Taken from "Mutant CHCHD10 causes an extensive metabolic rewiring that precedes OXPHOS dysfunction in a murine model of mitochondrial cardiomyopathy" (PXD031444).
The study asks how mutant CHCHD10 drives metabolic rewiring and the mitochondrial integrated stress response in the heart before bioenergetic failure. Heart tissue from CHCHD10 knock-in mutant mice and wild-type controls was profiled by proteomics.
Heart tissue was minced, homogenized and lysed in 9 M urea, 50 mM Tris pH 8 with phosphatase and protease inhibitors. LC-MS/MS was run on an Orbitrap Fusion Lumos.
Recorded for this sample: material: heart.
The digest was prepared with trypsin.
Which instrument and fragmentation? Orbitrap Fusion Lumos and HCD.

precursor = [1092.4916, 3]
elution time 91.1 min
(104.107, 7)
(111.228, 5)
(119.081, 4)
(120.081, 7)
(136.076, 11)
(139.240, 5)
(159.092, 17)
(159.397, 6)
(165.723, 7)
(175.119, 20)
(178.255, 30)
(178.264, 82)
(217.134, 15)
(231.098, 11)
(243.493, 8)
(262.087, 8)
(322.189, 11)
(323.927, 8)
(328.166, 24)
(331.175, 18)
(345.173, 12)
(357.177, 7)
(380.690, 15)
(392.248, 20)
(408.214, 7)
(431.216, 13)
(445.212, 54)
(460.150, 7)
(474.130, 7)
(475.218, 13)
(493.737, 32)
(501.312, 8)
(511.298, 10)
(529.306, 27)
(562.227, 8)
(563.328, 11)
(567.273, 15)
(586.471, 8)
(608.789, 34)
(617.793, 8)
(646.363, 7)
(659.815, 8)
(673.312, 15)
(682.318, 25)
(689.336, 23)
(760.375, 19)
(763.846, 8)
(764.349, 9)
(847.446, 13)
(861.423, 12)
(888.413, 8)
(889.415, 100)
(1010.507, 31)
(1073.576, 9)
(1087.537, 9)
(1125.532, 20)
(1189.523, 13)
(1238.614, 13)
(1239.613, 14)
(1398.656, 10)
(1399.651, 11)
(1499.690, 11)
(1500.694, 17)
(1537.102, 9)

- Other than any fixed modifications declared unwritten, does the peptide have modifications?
  Yes, the peptide is modified: a TMTpro tag on the N-terminus, carbamidomethylation on C3, carbamidomethylation on C13 and oxidation on M19.

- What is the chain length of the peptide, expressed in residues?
  Peptide length = 23 residues.

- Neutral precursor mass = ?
  A neutral mass of 3274.453 Da follows from (m/z − 1.00728) × 3.

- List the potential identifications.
  [TMTpro]-SHC[Carbamidomethyl]AEPFTEYWTC[Carbamidomethyl]LDYSNM[Oxidation]QLFR, 99%

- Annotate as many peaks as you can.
  120.08: imm F | 136.08: imm Y | 159.09: imm W | 175.12: y_1 | 231.10: int TE | 262.09: int TC[Carbamidomethyl] | 322.19: y_2 | 345.17: b_3++ | 380.69: b_4++ | 392.25: b_1 | 445.21: b_5++ | 475.22: int EPFT | 493.74: b_6++ | 501.31: a_2 | 511.30: b_2-H2O | 529.31: b_2 | 563.33: y_4 | 567.27: b_7++ | 608.79: b_8-H2O++ | 617.79: b_8++ | 646.36: y_5-CH4SO | 673.31: b_9-H2O++ | 682.32: b_9++ | 689.34: b_3 | 760.38: b_4 | 763.85: b_10++ | 764.35: b_10++ M+1 | 847.45: y_7-CH4SO | 861.42: a_5 | 889.42: b_5 | 1010.51: y_8-CH4SO | 1125.53: y_9-CH4SO | 1189.52: y_9 | 1238.61: y_10-CH4SO | 1239.61: y_10-CH4SO M+1 | 1398.66: y_11-CH4SO | 1399.65: y_11-CH4SO M+1 | 1499.69: y_12-CH4SO | 1500.69: y_12-CH4SO M+1

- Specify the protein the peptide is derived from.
  NADH dehydrogenase [ubiquinone] 1 alpha subcomplex subunit 8 (Ndufa8, Q9DCJ5), residues 76 to 98.

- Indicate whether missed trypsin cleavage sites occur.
  No, none.

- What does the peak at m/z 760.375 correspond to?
  The peak at m/z 760.375 comes from b_4, that is, the first 4 residues (SHCA), charge 1+.